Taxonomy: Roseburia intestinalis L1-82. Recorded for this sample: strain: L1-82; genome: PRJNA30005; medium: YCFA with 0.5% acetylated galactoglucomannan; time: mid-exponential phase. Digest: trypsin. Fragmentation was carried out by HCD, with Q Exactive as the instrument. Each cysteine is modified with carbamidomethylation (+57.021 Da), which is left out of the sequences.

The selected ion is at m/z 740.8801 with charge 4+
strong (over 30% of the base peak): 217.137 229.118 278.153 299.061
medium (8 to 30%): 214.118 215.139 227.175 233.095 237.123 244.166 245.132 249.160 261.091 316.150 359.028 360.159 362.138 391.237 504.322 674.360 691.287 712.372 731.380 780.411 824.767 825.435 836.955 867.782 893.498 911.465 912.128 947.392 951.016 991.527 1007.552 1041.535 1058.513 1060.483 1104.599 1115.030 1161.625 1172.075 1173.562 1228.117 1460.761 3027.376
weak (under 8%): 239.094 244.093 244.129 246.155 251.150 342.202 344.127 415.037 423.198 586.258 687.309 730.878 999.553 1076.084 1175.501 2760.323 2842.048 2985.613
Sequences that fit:
  DIMETYGHLDILVNNAGITRDDLLMK | almost certain, 99%
Precursor error: +4.4 ppm
Matched intensity: 64%
Bonds covered: 16 of 25
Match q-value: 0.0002
Organism: Roseburia intestinalis
Observed mass: 2959.491 Da
Order not fixed by the main ion series: D1-I2, T5-G7, N14-A16, T19-D22, M25-K26
Ions assigned: internal VN = 214.118 | internal IT = 215.139 | internal IM-CO = 217.137 | internal IL = 227.175 | b2 = 229.118 | internal ME-CO = 233.095 | internal IM = 245.132 | internal HL = 251.150 | internal ME = 261.091 | y2 = 278.153 | internal LDI = 342.202 | internal MET-H2O = 344.127 | b3 = 360.159 | internal MET = 362.138 | y3 = 391.237 | internal GHLD = 423.198 | y4 = 504.322 | y13++ = 730.878 | y14++ = 780.411 | y22+++ = 824.767 | y15++ = 836.955 | y23+++ = 867.782 | y16++ = 893.498 | y24+++ = 911.465 | b8 = 947.392 | y17++ = 951.016 | y8 = 991.527 | y18++ = 1007.552 | b9 = 1060.483 | y19++ = 1076.084 | y9 = 1104.599 | y10 = 1161.625 | b10 = 1175.501 | y13 = 1460.761